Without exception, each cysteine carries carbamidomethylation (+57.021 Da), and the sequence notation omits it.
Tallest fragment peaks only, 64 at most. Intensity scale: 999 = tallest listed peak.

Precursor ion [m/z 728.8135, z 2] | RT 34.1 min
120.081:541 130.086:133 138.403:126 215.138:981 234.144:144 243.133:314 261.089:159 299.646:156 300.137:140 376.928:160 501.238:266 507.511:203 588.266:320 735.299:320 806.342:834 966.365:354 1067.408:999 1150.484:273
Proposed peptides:
- EIFTCAM[+15.9949]SPDNR (prob. 99%)
Elemental formula: C59H93N17O22S2
Calculated mass: 1455.6123 Da
Mass error: +0.1 ppm
Intensity explained: 81%
Backbone bonds with an ion: 7 of 11
Peak labels:
- y4, 501.238
- y5, 588.266
- y6, 735.299
- y7, 806.342
- y8, 966.365
- y9, 1067.408
- b2, 243.133
- y10-64, 1150.484
- a2, 215.138
- immonium F, 120.081

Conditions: The sample derives from Paramecium tetraurelia. Digestion of the proteins employed trypsin. Instrument of acquisition: timsTOF Pro 2.